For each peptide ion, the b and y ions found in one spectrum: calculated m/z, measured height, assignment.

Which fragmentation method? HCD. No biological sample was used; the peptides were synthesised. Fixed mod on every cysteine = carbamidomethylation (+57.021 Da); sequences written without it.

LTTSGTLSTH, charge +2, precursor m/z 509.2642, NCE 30
156.077 230 y1+
215.139 470 b2+
257.124 140 y2+
316.187 80 b3+
344.156 200 y3+
351.674 10 y7++
402.198 20 y8++
457.241 60 y4+
460.240 30 b5+
674.372 100 b7+
702.342 360 y7+
803.389 999 y8+

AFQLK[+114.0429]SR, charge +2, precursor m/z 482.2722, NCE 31
175.119 80 y1+
219.113 230 b2+
262.151 180 y2+
347.171 150 b3+
373.219 40 y5++
446.754 70 y6++
460.255 20 b4+
504.289 500 y3+
617.373 929 y4+
702.393 80 b5+
745.432 999 y5+
892.500 40 y6+

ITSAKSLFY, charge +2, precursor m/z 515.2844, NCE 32
182.081 839 y1+
215.139 729 b2+
302.171 20 b3+
329.150 360 y2+
373.208 30 b4+
442.234 30 y3+
501.303 40 b5+
529.266 10 y4+
588.335 420 b6+
657.361 280 y5+
701.419 150 b7+
728.398 210 y6+
815.430 999 y7+
848.488 130 b8+
916.477 639 y8+

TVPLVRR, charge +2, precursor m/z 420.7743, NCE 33
175.119 340 y1+
201.123 80 b2+
320.716 999 y5++
331.220 10 y2+
370.250 50 y6++
430.288 40 y3+
543.373 40 y4+
640.425 350 y5+

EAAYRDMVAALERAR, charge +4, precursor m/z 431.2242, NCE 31
175.119 80 y1+
201.087 10 b2+
201.632 60 y3++
246.156 20 y2+
266.154 10 y4++
322.696 60 y5++
358.214 180 y6++
393.733 999 y7++
402.257 10 y3+
429.903 260 y11+++
443.267 390 y8++
484.258 460 y12+++
507.937 739 y13+++
508.787 70 y9++
531.300 20 y4+
531.616 160 y14+++
566.301 70 y10++
715.421 10 y6+

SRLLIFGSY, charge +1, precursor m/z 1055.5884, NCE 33
182.081 210 y1+
244.140 789 b2+
269.113 263 y2+
326.135 210 y3+
357.224 421 b3+
470.309 789 b4+
473.203 579 y4+
583.393 999 b5+
586.287 368 y5+
730.461 579 b6+
787.482 473 b7+
812.455 105 y7+
874.515 946 b8+
968.556 210 y8+

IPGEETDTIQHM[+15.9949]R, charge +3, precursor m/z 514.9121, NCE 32
175.119 390 y1+
211.144 146 b2+
230.110 49 y3++
322.154 122 y2+
350.682 49 y5++
401.205 317 y6++
459.213 585 y3+
509.243 171 y8++
573.764 268 y9++
587.272 756 y4+
638.285 219 y10++
666.796 999 y11++
700.356 146 y5+
715.322 853 y12++
742.325 49 b7+
801.404 195 y6+
843.373 195 b8+
916.431 195 y7+
1017.478 146 y8+

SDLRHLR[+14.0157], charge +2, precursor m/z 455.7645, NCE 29
189.135 60 y1+
302.219 10 y2+
354.735 999 y5++
439.278 40 y3+
472.251 20 b4+
609.310 20 b5+
722.394 20 b6+